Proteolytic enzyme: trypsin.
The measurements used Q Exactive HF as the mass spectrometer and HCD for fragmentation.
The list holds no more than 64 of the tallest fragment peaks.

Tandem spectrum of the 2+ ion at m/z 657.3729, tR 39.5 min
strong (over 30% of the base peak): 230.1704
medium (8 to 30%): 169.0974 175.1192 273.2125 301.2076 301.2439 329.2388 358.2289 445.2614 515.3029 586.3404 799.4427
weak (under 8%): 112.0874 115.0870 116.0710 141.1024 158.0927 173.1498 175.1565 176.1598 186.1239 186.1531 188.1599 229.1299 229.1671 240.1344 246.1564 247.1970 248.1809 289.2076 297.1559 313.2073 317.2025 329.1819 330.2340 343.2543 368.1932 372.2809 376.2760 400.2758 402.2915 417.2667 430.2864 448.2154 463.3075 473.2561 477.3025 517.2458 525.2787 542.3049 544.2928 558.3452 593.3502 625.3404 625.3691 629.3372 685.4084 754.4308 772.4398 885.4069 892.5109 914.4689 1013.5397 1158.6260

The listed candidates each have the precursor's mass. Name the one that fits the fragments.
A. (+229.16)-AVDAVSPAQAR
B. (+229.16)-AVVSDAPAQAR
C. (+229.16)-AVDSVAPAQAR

Candidate A.

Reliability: 0.99
Peak assignments:
| m/z | ion |
|---|---|
| 175.1192 | y1 |
| 246.1564 | y2 |
| 542.3049 | y5 |
| 629.3372 | y6 |
| 799.4427 | y8 |
| 914.4689 | y9 |
| 1013.5397 | y10 |
| 301.2076 | b1 |
| 400.2758 | b2 |
| 515.3029 | b3 |
| 586.3404 | b4 |
| 685.4084 | b5 |
| 772.4398 | b6 |
| 158.0927 | y1-NH3 |
| 229.1299 | y2-NH3 |
| 525.2787 | y5-NH3 |
| 754.4308 | b6-H2O |
| 273.2125 | a1 |
| 372.2809 | a2 |
| 558.3452 | a4 |
| 297.1559 | int PAQ |
| 368.1932 | int PAQA |
| 112.0874 | immonium R-NH3 |
| 230.1704 | tag ion |